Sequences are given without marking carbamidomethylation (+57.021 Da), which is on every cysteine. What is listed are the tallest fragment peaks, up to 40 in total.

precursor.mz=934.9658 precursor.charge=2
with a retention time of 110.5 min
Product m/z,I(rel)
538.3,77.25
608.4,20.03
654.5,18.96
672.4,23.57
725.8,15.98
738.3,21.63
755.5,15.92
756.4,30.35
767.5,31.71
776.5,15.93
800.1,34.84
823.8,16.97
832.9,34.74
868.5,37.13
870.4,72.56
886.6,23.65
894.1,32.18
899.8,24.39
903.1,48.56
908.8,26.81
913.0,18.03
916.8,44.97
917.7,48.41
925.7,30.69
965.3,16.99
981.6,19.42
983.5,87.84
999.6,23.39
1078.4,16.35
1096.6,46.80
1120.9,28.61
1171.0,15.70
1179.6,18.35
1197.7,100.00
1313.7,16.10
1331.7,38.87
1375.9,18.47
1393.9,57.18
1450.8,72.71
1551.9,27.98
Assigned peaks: y4 (538.3); y5 +W[Dioxidation] (756.4); y6 +N (870.4); y7 +L (983.5); y8 +I (1096.6); y9 +T (1197.7); y11 +PV (1393.9); y12 +G (1450.8); y12^2 (725.8); y13 +T (1551.9); y13^2 (776.5); y14^2 +L (832.9); b7 (672.4); b9 +TI (886.6); b10 +L (999.6); b12 +NW[Dioxidation] (1331.7); y5-H2O (738.3); y9-H2O (1179.6); b7-H2O (654.5); b8-H2O (755.5); b9-H2O (868.5); b10-H2O (981.6); b12-H2O (1313.7); prec-H2O^2 (925.7)
Matches:
1. GM[Oxidation]LTGPVTILNW[Dioxidation]SFER, 0.90
Modifications: oxidation on M2 and dioxidation on W12; Elemental formula: C83H129N21O26S; Monoisotopic mass: 1867.9138 Da; Bonds covered: 10 of 15; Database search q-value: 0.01; Source protein: 5-methyltetrahydropteroyltriglutamate--homocysteine methyltransferase (metE, A6QE38); Position in protein: 539-554; Organism: Staphylococcus aureus; Measured neutral mass: 1867.917 Da

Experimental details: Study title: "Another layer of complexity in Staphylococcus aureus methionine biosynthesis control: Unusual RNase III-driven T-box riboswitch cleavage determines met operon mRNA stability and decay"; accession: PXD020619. Sample organism: Staphylococcus aureus subsp. aureus str. Newman. Sample conditions: strain: Newman; material: cells; medium: chemically defined medium without methionine; treatment: methionine addition after methionine deprivation; dose: 10 mM methionine; time: 60 min after methionine addition; method: Orbitrap Elite, label-free. Proteins were proteolysed with trypsin. For these spectra the fragmentation method was CID. Fragments were measured at unit resolution, so match them within 0.5 m/z.